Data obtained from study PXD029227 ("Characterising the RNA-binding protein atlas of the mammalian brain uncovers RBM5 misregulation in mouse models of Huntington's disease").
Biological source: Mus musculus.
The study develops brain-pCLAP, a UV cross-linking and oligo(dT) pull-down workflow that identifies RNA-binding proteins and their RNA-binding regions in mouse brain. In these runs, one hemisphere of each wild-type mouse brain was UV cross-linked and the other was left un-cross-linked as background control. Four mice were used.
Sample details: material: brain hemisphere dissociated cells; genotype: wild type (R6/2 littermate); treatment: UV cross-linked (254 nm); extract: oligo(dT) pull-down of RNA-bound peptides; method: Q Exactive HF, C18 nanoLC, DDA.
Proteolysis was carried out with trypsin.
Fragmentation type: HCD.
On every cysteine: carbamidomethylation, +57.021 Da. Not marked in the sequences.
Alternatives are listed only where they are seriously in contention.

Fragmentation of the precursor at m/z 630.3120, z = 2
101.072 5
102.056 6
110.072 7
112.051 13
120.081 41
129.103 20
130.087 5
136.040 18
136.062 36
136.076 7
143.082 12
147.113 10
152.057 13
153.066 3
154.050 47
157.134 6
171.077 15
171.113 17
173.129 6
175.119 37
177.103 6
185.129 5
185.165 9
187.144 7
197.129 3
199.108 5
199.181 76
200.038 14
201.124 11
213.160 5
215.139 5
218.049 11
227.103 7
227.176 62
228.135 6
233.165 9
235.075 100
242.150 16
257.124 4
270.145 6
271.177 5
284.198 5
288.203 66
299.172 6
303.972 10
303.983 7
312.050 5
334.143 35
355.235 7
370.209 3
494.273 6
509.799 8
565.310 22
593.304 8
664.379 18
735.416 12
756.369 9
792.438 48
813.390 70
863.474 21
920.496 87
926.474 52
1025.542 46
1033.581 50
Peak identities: 136.076 Y immonium, 171.077 b2-CH4SO, 175.119 y1, 235.075 b2, 270.145 b3-CH4SO, 271.177 y2-NH3, 288.203 y2, 334.143 b3, 593.304 y4, 756.369 y5, 813.390 y6, 926.474 y7, 1025.542 y8
Possible identities:
1. SM[Oxidation]VLGYW[Trp->Kynurenin]DIR [0.90]
Formula: C56H86N14O17S; Monoisotopic mass: 1258.6016 Da; Matched intensity: 35%; Protein: Glutathione S-transferase Mu 5 (Gstm5, P48774)